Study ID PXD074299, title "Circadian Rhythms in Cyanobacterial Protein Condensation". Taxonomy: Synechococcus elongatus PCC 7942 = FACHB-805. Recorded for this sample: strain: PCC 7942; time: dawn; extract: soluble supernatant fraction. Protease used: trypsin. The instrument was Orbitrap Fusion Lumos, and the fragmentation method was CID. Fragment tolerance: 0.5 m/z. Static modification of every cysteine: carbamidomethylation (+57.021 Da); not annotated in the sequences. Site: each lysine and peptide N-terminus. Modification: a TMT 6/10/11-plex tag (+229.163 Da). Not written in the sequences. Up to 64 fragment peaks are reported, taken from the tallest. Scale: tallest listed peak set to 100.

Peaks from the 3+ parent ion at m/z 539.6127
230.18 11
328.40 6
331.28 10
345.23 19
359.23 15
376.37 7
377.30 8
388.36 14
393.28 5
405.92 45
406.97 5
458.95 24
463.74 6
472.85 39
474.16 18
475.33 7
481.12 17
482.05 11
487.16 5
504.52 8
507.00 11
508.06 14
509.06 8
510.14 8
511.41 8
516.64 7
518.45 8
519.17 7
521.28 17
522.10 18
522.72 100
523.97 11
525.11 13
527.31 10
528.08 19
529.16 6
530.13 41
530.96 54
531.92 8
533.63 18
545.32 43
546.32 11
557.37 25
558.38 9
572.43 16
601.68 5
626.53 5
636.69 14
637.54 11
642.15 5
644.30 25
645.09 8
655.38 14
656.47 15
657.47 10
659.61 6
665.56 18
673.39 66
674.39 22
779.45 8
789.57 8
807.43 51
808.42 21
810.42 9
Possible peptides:
1. TPESYHQAEGLR [confident]
PTMs: only the fixed ones; Elemental formula: C67[13C]4H110N19[15N]O23; Error: +0.3 ppm; Intensity explained: 50%; Bonds covered: 8 of 11; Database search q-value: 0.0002; Precursor neutral mass: 1615.816 Da
Matched peaks:
331.28  b1
345.23  y3
405.92  y7^2+
463.74  b6-H2O^2+
472.85  b6^2+
474.16  y4
475.33  y4 M+1
527.31  y5-H2O
530.96  y9^2+
533.63  precursor-H2O^3+
545.32  y5
546.32  y5 M+1
557.37  b3
558.38  b3 M+1
572.43  b8^2+
644.30  b4 or y11^2+
665.56  b10^2+
673.39  y6
674.39  y6 M+1
779.45  a5
807.43  b5
808.42  b5 M+1
810.42  y7